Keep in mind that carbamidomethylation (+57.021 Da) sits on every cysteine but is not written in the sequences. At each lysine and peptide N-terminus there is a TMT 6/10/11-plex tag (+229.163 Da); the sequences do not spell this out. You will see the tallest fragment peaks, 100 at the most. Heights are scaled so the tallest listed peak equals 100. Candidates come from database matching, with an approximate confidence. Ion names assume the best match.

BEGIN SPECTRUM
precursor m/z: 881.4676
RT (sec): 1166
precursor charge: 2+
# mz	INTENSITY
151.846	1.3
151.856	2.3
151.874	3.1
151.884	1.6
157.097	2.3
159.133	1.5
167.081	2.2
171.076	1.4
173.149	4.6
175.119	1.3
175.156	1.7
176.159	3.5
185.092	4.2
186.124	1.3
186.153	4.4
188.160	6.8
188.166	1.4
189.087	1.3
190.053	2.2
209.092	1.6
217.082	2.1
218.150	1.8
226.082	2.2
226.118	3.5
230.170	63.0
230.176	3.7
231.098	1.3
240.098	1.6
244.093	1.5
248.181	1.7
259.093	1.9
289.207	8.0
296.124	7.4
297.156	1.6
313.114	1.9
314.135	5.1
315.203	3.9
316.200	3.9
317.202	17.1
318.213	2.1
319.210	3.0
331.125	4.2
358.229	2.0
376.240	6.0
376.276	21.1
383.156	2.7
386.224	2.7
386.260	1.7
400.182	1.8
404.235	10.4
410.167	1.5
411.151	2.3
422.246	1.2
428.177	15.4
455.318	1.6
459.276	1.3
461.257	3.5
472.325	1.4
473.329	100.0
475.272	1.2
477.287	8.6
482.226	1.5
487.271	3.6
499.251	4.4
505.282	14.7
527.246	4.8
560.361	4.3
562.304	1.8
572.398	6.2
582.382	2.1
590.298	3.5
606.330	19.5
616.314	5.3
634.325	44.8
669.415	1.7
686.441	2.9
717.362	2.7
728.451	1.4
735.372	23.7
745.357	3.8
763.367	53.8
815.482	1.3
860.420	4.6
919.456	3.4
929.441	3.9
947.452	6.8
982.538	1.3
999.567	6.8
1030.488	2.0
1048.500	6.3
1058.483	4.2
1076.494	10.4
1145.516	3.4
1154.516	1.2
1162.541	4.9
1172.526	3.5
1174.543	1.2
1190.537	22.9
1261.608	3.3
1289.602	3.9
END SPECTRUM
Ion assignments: 376.276 [y1] | 473.329 [y2] | 572.398 [y3] | 686.441 [y4] | 815.482 [y5] | 999.567 [y7] | 317.202 [b1] | 404.235 [b2] | 505.282 [b3] | 634.325 [b4] | 763.367 [b5] | 860.420 [b6] | 947.452 [b7] | 1076.494 [b8] | 1190.537 [b9] | 1289.602 [b10] | 455.318 [y2-H2O] | 669.415 [y4-NH3] | 982.538 [y7-NH3] | 386.224 [b2-H2O] | 487.271 [b3-H2O] | 616.314 [b4-H2O] | 745.357 [b5-H2O] | 929.441 [b7-H2O] | 1058.483 [b8-H2O] | 1172.526 [b9-H2O] | 289.207 [a1] | 376.240 [a2] | 477.287 [a3] | 606.330 [a4] | 735.372 [a5] | 919.456 [a7] | 1048.500 [a8] | 1162.541 [a9] | 1261.608 [a10] | 157.097 [internal PS-CO] | 167.081 [internal PS-H2O] | 171.076 [internal ST-H2O] | 185.092 [internal PS] | 189.087 [internal ST] | 217.082 [internal SE] | 226.082 [internal EN-H2O] | 231.098 [internal TE] | 244.093 [internal EN] | 259.093 [internal EE] | 296.124 [internal EPS-H2O] | 313.114 [internal SEN-H2O] | 314.135 [internal EPS] | 331.125 [internal SEN] | 428.177 [internal PSEN] | 527.246 [internal PSENV] | 230.170 [whole tag]
Proposed peptide: SSTEEPSENVPK - secure
Elemental formula: C69[13C]8H126N16[15N]2O28; Precursor error: +0.5 ppm; Backbone bonds with an ion: 11 of 11; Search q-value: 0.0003; From protein: Rab proteins geranylgeranyltransferase component A 1 (Chm, P37727); Residues: 188-199; Taxon: Rattus norvegicus; Order taken from the database: none

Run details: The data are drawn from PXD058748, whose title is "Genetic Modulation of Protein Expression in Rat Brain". Species sampled: Rattus norvegicus. Proteins were subjected to digestion with trypsin. Fragmentation was carried out by HCD, with Orbitrap Fusion as the instrument.